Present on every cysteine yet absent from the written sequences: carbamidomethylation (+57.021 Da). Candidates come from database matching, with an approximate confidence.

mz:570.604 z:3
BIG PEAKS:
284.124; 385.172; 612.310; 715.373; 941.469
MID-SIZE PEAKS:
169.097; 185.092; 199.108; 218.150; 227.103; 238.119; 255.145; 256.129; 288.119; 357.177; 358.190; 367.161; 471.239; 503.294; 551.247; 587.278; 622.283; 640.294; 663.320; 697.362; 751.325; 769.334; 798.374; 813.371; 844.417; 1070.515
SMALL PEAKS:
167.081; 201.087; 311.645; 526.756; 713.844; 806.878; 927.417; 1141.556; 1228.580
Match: PADTPSAEPEPDREAK
Reliability: secure
Calculated mass: 1708.7904 Da
Intensity explained: 86%
Bond coverage: 12 of 15
Interpreted peaks:
167.08  int(PS-H2O)
169.10  b2
185.09  int(PS)
199.11  int(TP)
201.09  int(AE)
218.15  y2
227.10  int(EP)
256.13  a3
284.12  b3
288.12  int(ADT)
357.18  a4
358.19  y6^2+
367.16  b4-H2O
385.17  b4
471.24  y8^2+
503.29  y4
526.76  y9-H2O^2+
551.25  b6-H2O
622.28  b7-H2O
640.29  b7
663.32  y12^2+
697.36  y6-H2O
713.84  y13^2+
715.37  y6
751.33  b8-H2O
769.33  b8
806.88  y15^2+
844.42  y7
941.47  y8
1070.52  y9
1141.56  y10
1228.58  y11

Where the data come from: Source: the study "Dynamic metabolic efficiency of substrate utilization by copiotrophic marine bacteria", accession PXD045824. The study covers Alteromonas macleodii and Ruegeria pomeroyi DSS-3. The protease used was trypsin. Instrument = Orbitrap Fusion.